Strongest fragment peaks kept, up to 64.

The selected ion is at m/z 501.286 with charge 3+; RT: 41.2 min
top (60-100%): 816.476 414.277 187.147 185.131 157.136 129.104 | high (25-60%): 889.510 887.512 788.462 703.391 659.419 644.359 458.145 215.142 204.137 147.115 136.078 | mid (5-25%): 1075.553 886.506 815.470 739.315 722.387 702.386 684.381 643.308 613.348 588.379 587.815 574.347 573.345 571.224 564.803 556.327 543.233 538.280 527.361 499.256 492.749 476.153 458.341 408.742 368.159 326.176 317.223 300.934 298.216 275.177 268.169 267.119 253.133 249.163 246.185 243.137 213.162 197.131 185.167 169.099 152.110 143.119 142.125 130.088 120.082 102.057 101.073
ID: TILVTEIRN(deam)DQAK
How sure: medium, 70%
Also possible: TILVTEIRNDQ(deam)AK, very low, 10%; something unlisted, very low, 20%
The doubt is over which residue is modified.
Measured neutral mass: 1500.836 Da
Assignments (top candidate): imm. Q (101.073); imm. E (102.057); y1-18 (129.104); y1-17 (130.088); y1 (147.115); a2 (187.147); b2-18 (197.131); b2 (215.142); y9^2 (538.280); y10^2 (587.815); y11^2 (644.359); y9 (1075.553)

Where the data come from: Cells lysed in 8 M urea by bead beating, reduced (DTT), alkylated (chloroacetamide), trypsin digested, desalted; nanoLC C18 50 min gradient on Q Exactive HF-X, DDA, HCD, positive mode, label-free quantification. The sample: material: bacterial cells; medium: meat simulation medium; time: exponential growth phase. The proteins underwent trypsin digestion. The peptide ions were fragmented by HCD; the mass spectrometer was Q Exactive HF-X.